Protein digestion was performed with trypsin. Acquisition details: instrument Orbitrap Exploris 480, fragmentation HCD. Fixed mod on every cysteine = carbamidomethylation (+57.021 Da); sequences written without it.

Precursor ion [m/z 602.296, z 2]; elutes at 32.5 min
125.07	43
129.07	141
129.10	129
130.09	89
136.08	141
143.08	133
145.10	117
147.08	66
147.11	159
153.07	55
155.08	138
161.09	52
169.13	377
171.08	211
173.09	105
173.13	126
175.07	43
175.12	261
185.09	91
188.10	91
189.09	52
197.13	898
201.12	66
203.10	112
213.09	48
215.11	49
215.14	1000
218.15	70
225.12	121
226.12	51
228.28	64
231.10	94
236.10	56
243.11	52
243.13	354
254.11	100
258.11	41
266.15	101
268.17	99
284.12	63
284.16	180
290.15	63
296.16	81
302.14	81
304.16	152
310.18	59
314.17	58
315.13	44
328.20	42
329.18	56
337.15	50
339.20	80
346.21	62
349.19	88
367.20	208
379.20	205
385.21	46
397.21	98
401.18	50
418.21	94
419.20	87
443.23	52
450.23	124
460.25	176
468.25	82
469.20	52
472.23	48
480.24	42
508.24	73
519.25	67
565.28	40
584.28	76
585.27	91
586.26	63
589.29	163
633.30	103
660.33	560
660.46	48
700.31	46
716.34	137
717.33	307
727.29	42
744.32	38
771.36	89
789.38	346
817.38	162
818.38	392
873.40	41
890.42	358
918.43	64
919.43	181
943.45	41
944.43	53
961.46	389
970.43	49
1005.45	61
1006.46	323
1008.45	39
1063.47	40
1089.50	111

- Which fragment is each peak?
  147.11 -> y(1)+ +K, 218.15 -> y(2)+ +A, 346.21 -> y(3)+ +Q, 460.25 -> y(4)+ +N, 589.29 -> y(5)+ +E, 660.33 -> y(6)+ +A, 789.38 -> y(7)+ +E, 890.42 -> y(8)+ +T, 961.46 -> y(9)+ +A, 243.13 -> b(2)+ +EL, 314.17 -> b(3)+ +A, 129.10 -> y(1)-H2O+, 130.09 -> y(1)-NH3+, 201.12 -> y(2)-NH3+, 328.20 -> y(3)-H2O+, 329.18 -> y(3)-NH3+, 443.23 -> y(4)-NH3+, 771.36 -> y(7)-H2O+, 873.40 -> y(8)-NH3+, 943.45 -> y(9)-H2O+, 944.43 -> y(9)-NH3+, 472.23 -> y(9)-H2O++, 225.12 -> b(2)-H2O+, 296.16 -> b(3)-H2O+, 397.21 -> b(4)-H2O+, 215.14 -> a(2)+, 284.12 -> int. ATE-H2O, 302.14 -> int. ATE, 315.13 -> int. AEN

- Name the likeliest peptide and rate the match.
  * ELATEAENQAK - 99%

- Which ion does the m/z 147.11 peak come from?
  Ion y(1)+ is the peak at m/z 147.11: the last residue (K), charge 1+.